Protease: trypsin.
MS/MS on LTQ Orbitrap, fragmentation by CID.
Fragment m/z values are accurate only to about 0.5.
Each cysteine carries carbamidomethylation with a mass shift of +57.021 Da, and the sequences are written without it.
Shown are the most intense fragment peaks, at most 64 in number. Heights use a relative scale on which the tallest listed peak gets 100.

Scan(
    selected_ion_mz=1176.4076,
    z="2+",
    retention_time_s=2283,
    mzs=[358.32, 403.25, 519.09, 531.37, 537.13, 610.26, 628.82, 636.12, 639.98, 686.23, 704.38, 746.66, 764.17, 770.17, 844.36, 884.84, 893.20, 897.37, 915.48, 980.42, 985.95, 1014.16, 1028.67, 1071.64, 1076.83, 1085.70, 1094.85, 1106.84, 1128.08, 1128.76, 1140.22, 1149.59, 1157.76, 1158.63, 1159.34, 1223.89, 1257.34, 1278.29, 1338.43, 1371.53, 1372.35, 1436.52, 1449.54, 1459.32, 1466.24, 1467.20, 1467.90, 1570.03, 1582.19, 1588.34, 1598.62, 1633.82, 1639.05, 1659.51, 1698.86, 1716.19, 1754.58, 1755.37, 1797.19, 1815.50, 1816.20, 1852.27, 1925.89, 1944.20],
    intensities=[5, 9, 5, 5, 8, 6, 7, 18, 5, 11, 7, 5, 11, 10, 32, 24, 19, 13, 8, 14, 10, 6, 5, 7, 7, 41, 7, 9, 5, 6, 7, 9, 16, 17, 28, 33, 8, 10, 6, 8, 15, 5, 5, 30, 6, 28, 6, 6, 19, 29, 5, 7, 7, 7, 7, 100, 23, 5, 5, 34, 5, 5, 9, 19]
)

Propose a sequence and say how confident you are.
DYEEVGAESDENEDGDDGDEY
Estimated probability: 99%

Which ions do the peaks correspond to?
{"b4-H2O": 519.09, "b4": 537.13, "b5": 636.12, "b7": 764.17, "y7": 770.17, "b8": 893.20, "b9": 980.42, "y9": 1014.16, "y10": 1128.08, "y11": 1257.34, "b12": 1338.43, "y12": 1372.35, "b13-H2O": 1449.54, "y13": 1459.32, "b13": 1467.20, "b14": 1582.19, "y14": 1588.34, "y15": 1659.51, "y16": 1716.19, "b16": 1754.58, "y17": 1815.50}

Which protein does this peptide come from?
Tubulin alpha chain (OSJNBb0122C16.10, Q6AU01), residues 431 to 451; number of other genes with the same peptide: 2.

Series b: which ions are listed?
b4, b5, b7, b8, b9, b12, b13, b14 and b16.